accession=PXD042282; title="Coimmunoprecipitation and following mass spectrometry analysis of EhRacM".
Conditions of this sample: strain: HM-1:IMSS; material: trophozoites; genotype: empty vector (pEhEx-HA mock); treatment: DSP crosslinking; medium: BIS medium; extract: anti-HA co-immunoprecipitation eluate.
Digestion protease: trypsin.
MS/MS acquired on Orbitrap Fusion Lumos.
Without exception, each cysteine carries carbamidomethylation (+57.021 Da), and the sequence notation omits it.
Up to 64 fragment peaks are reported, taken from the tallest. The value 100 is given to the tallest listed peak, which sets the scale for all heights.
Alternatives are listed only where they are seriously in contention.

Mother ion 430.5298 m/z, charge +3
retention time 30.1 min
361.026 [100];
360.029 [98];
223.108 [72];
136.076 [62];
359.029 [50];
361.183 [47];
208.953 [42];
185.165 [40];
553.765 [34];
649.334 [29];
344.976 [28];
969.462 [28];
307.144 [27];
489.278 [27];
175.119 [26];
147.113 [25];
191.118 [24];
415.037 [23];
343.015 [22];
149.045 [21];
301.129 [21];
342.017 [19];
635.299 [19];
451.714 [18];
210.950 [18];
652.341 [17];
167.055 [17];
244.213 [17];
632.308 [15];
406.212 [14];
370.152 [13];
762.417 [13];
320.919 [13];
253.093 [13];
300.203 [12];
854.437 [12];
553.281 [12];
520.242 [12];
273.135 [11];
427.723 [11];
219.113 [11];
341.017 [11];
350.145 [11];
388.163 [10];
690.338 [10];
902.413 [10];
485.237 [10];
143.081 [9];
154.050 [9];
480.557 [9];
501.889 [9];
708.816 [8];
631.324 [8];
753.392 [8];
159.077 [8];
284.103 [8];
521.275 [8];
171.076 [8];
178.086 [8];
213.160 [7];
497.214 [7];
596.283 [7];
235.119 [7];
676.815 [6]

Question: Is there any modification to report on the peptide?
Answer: None.

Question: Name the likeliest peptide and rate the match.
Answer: SYHPDHFVCK
Reliability: 99%

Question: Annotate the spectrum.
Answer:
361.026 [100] unassigned;
360.029 [98] unassigned;
223.108 [72] a(2)+;
136.076 [62] imm. Y;
359.029 [50] unassigned;
361.183 [47] unassigned;
208.953 [42] unassigned;
185.165 [40] unassigned;
553.765 [34] unassigned;
649.334 [29] unassigned;
344.976 [28] unassigned;
969.462 [28] unassigned;
307.144 [27] y(2)+;
489.278 [27] unassigned;
175.119 [26] unassigned;
147.113 [25] y(1)+;
191.118 [24] unassigned;
415.037 [23] unassigned;
343.015 [22] unassigned;
149.045 [21] unassigned;
301.129 [21] unassigned;
342.017 [19] unassigned;
635.299 [19] unassigned;
451.714 [18] y(7)++;
210.950 [18] unassigned;
652.341 [17] unassigned;
167.055 [17] unassigned;
244.213 [17] unassigned;
632.308 [15] unassigned;
406.212 [14] y(3)+;
370.152 [13] b(3)-H2O+;
762.417 [13] unassigned;
320.919 [13] unassigned;
253.093 [13] unassigned;
300.203 [12] unassigned;
854.437 [12] unassigned;
553.281 [12] y(4)+;
520.242 [12] y(8)++;
273.135 [11] unassigned;
427.723 [11] unassigned;
219.113 [11] unassigned;
341.017 [11] unassigned;
350.145 [11] internal HPD;
388.163 [10] b(3)+;
690.338 [10] y(5)+;
902.413 [10] y(7)+;
485.237 [10] unassigned;
143.081 [9] unassigned;
154.050 [9] unassigned;
480.557 [9] unassigned;
501.889 [9] unassigned;
708.816 [8] unassigned;
631.324 [8] unassigned;
753.392 [8] unassigned;
159.077 [8] unassigned;
284.103 [8] unassigned;
521.275 [8] unassigned;
171.076 [8] unassigned;
178.086 [8] unassigned;
213.160 [7] unassigned;
497.214 [7] internal PDHF;
596.283 [7] internal PDHFV;
235.119 [7] unassigned;
676.815 [6] unassigned
Probable co-eluting peptide: FASM(ox)YHDTTYKGER (4+, m/z 431.20): 175.119 -> y(1)+, 219.113 -> b(2)+, 361.183 -> y(3)+, 489.278 -> y(4)+, 652.341 -> y(5)+, 753.392 -> y(6)+, 854.437 -> y(7)+, 969.462 -> y(8)+